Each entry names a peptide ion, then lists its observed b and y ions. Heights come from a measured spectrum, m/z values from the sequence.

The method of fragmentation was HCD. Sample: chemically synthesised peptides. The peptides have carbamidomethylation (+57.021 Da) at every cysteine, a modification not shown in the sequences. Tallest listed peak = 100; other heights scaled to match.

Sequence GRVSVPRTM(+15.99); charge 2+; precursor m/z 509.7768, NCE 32
853.500 Th, 4 [b8]
805.424 Th, 38 [y7]
706.355 Th, 40 [y6]
619.323 Th, 10 [y5]
596.352 Th, 3 [b6]
520.255 Th, 57 [y4]
499.299 Th, 100 [b5]
481.266 Th, 3 [y8(2+)]
427.254 Th, 41 [b8(2+)]
400.230 Th, 9 [b4]
376.730 Th, 66 [b7(2+)]
313.198 Th, 6 [b3]
298.679 Th, 1 [b6(2+)]
267.101 Th, 21 [y2]
214.130 Th, 37 [b2]
166.053 Th, 34 [y1]

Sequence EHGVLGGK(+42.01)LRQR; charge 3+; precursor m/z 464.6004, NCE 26
563.346 Th, 100 [y10(2+)]
534.835 Th, 9 [y9(2+)]
485.301 Th, 27 [y8(2+)]
428.759 Th, 15 [y7(2+)]
423.199 Th, 1 [b4]
324.130 Th, 3 [b3]
267.109 Th, 13 [b2]
175.119 Th, 1 [y1]

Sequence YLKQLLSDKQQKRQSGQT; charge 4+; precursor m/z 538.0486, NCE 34
932.491 Th, 7 [y8]
872.969 Th, 12 [y15(2+)]
808.939 Th, 12 [y14(2+)]
804.432 Th, 14 [y7]
752.397 Th, 23 [y13(2+)]
695.855 Th, 61 [y12(2+)]
677.376 Th, 12 [b17(3+)]
652.339 Th, 11 [y11(2+)]
646.392 Th, 47 [b5]
634.690 Th, 11 [b16(3+)]
625.013 Th, 9 [y16(3+)]
594.826 Th, 21 [y10(2+)]
533.308 Th, 49 [b4]
481.271 Th, 5 [b8(2+)]
405.250 Th, 7 [b3]
323.700 Th, 7 [b5(2+)]
277.155 Th, 19 [b2]
120.066 Th, 100 [y1]

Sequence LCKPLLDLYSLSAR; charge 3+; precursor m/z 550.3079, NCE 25
1247.699 Th, 2 [y11]
1203.644 Th, 1 [b10]
1116.612 Th, 2 [b9]
953.549 Th, 20 [b8]
924.479 Th, 8 [y8]
840.465 Th, 22 [b7]
809.452 Th, 8 [y7]
768.416 Th, 15 [y13(2+)]
725.438 Th, 5 [b6]
696.367 Th, 58 [y6]
688.401 Th, 17 [y12(2+)]
624.353 Th, 3 [y11(2+)]
612.354 Th, 3 [b5]
602.326 Th, 4 [b10(2+)]
558.810 Th, 7 [b9(2+)]
533.304 Th, 100 [y5]
477.278 Th, 24 [b8(2+)]
446.272 Th, 28 [y4]
420.736 Th, 22 [b7(2+)]
405.229 Th, 2 [y7(2+)]
402.217 Th, 2 [b3]
363.223 Th, 4 [b6(2+)]
348.687 Th, 13 [y6(2+)]
333.188 Th, 23 [y3]
274.122 Th, 11 [b2]
267.156 Th, 3 [y5(2+)]
246.156 Th, 4 [y2]
223.640 Th, 1 [y4(2+)]
175.119 Th, 2 [y1]

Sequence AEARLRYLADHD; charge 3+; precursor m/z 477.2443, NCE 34
648.844 Th, 2 [b11(2+)]
580.315 Th, 100 [b10(2+)]
570.252 Th, 2 [y5]
522.801 Th, 4 [b9(2+)]
487.283 Th, 2 [b8(2+)]
457.168 Th, 2 [y4]
428.225 Th, 1 [b4]
386.131 Th, 2 [y3]
349.209 Th, 5 [b6(2+)]
271.104 Th, 8 [y2]
201.087 Th, 5 [b2]
134.045 Th, 4 [y1]

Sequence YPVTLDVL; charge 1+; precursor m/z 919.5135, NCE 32
788.419 Th, 16 [b7]
756.450 Th, 11 [y7]
689.350 Th, 100 [b6]
574.324 Th, 11 [b5]
461.239 Th, 35 [b4]
360.192 Th, 48 [b3]
261.123 Th, 58 [b2]

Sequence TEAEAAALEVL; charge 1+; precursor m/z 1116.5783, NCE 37
757.373 Th, 10 [b8]
644.289 Th, 30 [b7]
573.251 Th, 52 [b6]
502.214 Th, 40 [b5]
431.177 Th, 34 [b4]
302.135 Th, 97 [b3]
231.170 Th, 6 [y2]
231.098 Th, 100 [b2]
132.102 Th, 5 [y1]

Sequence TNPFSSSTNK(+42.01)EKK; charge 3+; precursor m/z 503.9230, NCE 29
1197.611 Th, 5 [y10]
1050.543 Th, 22 [y9]
963.511 Th, 6 [y8]
876.479 Th, 4 [y7]
789.446 Th, 3 [y6]
704.857 Th, 2 [y12(2+)]
688.399 Th, 3 [y5]
647.836 Th, 100 [y11(2+)]
599.309 Th, 21 [y10(2+)]
574.356 Th, 2 [y4]
525.775 Th, 18 [y9(2+)]
482.259 Th, 4 [y8(2+)]
438.743 Th, 3 [y7(2+)]
275.208 Th, 4 [y2]
216.098 Th, 27 [b2]
147.113 Th, 3 [y1]

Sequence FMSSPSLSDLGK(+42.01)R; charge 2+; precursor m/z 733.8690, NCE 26
1188.622 Th, 67 [y11]
1122.514 Th, 3 [b11]
1101.590 Th, 20 [y10]
1014.558 Th, 100 [y9]
917.505 Th, 14 [y8]
830.473 Th, 10 [y7]
750.349 Th, 1 [b7]
717.389 Th, 27 [y6]
660.335 Th, 3 [y12(2+)]
630.357 Th, 8 [y5]
594.815 Th, 5 [y11(2+)]
551.299 Th, 14 [y10(2+)]
515.330 Th, 11 [y4]
507.783 Th, 54 [y9(2+)]
453.180 Th, 5 [b4]
402.246 Th, 8 [y3]
366.148 Th, 12 [b3]
345.224 Th, 1 [y2]
279.116 Th, 31 [b2]
175.119 Th, 4 [y1]

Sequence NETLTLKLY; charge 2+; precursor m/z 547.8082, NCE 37
913.535 Th, 4 [b8]
851.524 Th, 9 [y7]
750.476 Th, 10 [y6]
672.356 Th, 2 [b6]
637.392 Th, 25 [y5]
559.272 Th, 4 [b5]
536.344 Th, 21 [y4]
458.225 Th, 4 [b4]
423.260 Th, 75 [y3]
375.742 Th, 1 [y6(2+)]
345.140 Th, 32 [b3]
319.200 Th, 1 [y5(2+)]
295.165 Th, 28 [y2]
244.093 Th, 100 [b2]
182.081 Th, 64 [y1]